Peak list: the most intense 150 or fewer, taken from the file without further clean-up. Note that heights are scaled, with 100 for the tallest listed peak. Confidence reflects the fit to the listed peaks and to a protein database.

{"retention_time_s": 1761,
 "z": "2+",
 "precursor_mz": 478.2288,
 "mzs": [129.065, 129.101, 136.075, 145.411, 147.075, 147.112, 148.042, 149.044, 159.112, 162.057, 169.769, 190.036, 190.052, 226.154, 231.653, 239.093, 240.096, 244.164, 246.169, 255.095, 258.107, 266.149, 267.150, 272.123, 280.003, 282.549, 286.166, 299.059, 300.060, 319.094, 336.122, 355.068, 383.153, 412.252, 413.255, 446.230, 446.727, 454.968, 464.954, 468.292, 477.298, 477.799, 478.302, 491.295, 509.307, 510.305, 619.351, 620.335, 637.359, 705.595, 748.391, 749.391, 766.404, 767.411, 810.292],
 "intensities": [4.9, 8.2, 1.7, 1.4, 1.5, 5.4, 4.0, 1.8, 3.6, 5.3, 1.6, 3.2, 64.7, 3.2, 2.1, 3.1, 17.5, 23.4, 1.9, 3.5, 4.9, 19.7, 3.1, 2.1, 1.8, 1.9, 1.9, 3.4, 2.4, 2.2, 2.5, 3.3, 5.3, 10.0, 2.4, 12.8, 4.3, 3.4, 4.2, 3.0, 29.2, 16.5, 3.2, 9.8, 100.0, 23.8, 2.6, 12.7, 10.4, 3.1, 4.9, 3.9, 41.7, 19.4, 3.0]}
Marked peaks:
147.11,y_1+
244.16,y_2+
412.25,y_4+
509.31,y_5+
637.36,y_6+
766.40,y_7+
190.05,b_1+
319.09,b_2+
129.10,y_1-H2O+
226.15,y_2-H2O+
620.34,y_6-NH3+
748.39,y_7-H2O+
255.10,b_2-CH4SO+
383.15,b_3-CH4SO+
162.06,a_1+
446.23,p-CH4SO++
240.10,EQ-H2O internal
258.11,EQ internal
266.15,PPA internal
267.15,PPA internal M+1
413.26,y_4+ M+1
510.31,y_5+ M+1
749.39,y_7-H2O+ M+1
767.41,y_7+ M+1
Putative peptide: (ac)-M(ox)EQPPAPK
Certainty: 0.99
Modifications: acetylation on the N-terminus and oxidation on M1; Chemical formula: C41H66N10O14S; Calculated mass: 954.4481 Da; Precursor mass error: -5.3 ppm; Explained intensity: 76%; From protein: Serine/threonine-protein kinase 3 (STK3, Q13188); Protein's organism: Homo sapiens; Residues the ladder does not order: P5-A6

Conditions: The material is from Homo sapiens. Peptides were generated by digestion with trypsin. Peptides were fragmented with HCD.